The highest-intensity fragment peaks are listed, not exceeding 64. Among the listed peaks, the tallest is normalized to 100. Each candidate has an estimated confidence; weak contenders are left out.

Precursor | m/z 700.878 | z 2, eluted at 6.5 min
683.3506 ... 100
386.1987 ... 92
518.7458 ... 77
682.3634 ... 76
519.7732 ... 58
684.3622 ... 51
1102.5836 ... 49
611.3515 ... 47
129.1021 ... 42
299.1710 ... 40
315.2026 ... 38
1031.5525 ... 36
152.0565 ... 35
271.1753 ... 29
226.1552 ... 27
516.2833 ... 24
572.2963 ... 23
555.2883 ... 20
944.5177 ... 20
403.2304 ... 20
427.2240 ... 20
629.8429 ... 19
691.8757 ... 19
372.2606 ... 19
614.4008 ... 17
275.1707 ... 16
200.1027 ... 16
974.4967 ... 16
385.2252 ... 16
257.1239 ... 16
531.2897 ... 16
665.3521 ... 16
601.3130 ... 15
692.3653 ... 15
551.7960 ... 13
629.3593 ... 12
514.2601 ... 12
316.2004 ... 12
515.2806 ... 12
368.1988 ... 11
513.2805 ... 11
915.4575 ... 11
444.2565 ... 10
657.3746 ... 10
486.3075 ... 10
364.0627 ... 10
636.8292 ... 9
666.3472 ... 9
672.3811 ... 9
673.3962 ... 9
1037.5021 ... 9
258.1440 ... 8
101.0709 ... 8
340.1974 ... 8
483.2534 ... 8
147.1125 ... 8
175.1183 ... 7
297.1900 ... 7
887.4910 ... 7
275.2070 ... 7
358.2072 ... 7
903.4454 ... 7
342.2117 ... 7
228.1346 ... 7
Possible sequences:
1) AAGVASGSGEPNKKK, 99%
PTMs: none | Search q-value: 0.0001 | Residues the ladder does not order: S8-E10, P11-K13
Fragment ions:
ion	m/z
y11	1102.5836
y1-H2O	129.1021
b4	299.1710
y10	1031.5525
a4	271.1753
y10^2	516.2833
y9	944.5177
y13^2	629.8429
precursor-H2O^2	691.8757
y5	614.4008
b3	200.1027
y14^2	665.3521
precursor-NH3^2	692.3653
y11^2	551.7960
b7	514.2601
y8^2	444.2565
int VAS	258.1440
int PNK	340.1974
y1	147.1125
y8	887.4910
y2	275.2070
int AGV	228.1346

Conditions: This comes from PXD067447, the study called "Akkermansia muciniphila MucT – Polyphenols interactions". The specimen is from Akkermansia muciniphila ATCC BAA-835. Sample conditions: strain: MucT (ATCC BAA-835); material: cells; medium: basal medium; treatment: vehicle control; time: 12 h. The peptides result from digestion with trypsin. Recorded with HCD fragmentation (instrument: Orbitrap Exploris 480).